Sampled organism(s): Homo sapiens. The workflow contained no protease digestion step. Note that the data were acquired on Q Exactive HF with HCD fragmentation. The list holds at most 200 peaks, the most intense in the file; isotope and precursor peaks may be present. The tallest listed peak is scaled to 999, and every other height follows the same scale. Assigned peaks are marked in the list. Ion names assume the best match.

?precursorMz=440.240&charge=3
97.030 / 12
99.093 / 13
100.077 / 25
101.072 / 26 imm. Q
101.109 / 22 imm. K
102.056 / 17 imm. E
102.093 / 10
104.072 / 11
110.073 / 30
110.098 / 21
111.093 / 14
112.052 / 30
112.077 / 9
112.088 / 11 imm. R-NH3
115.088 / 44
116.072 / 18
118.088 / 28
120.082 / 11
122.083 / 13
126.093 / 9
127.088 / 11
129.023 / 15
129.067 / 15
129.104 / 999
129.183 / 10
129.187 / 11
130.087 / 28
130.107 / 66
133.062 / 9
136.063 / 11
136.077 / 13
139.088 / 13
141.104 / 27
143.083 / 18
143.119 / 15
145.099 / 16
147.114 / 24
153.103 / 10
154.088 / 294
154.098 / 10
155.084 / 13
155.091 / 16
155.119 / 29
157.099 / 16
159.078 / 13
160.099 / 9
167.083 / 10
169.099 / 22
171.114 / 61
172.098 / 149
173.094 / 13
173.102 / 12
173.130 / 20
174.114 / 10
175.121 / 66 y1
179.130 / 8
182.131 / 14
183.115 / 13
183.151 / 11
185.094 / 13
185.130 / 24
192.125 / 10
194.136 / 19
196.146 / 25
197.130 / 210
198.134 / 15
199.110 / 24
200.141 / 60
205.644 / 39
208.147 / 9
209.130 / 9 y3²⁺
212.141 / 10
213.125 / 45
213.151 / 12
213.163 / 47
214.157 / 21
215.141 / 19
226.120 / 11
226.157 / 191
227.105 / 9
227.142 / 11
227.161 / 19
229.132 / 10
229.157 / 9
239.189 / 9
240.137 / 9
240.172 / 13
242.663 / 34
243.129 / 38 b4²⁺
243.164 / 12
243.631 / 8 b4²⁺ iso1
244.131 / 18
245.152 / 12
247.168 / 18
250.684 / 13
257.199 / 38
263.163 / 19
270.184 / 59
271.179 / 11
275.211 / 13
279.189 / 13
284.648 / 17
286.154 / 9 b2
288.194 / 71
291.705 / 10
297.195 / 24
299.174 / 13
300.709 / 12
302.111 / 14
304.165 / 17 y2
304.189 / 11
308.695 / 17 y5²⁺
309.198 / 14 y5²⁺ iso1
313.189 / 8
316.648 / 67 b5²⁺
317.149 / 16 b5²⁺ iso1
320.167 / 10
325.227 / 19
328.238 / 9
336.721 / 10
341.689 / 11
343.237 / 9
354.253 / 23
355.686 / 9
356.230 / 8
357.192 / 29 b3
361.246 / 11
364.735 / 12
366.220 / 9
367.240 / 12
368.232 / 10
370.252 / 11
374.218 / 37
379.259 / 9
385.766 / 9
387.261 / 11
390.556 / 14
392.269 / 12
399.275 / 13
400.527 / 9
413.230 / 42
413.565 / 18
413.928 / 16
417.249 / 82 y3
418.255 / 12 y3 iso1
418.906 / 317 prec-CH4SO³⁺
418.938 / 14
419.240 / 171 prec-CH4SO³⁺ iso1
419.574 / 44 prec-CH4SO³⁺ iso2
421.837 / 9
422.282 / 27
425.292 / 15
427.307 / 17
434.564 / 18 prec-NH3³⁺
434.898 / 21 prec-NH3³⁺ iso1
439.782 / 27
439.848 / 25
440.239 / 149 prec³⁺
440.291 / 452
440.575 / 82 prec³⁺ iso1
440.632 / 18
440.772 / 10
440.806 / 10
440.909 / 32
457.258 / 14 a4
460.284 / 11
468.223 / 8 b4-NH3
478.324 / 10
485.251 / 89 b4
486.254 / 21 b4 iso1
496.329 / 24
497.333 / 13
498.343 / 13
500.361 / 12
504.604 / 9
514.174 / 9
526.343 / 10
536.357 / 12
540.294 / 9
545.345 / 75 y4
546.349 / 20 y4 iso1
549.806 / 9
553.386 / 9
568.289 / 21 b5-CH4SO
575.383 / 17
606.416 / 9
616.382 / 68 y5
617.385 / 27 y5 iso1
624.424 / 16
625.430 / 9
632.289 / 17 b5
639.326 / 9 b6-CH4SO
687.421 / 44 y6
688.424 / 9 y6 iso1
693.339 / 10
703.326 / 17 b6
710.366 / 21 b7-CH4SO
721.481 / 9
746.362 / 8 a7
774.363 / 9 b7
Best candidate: REAQM[+15.9949]AAKLER (prob. 90%)
PTMs: oxidation on M5; Monoisotopic mass: 1317.6823 Da; Matched intensity: 26%; Backbone bonds with an ion: 9 of 10; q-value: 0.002; Observed mass: 1317.698 Da; Order not shown by the fragments: R1-E2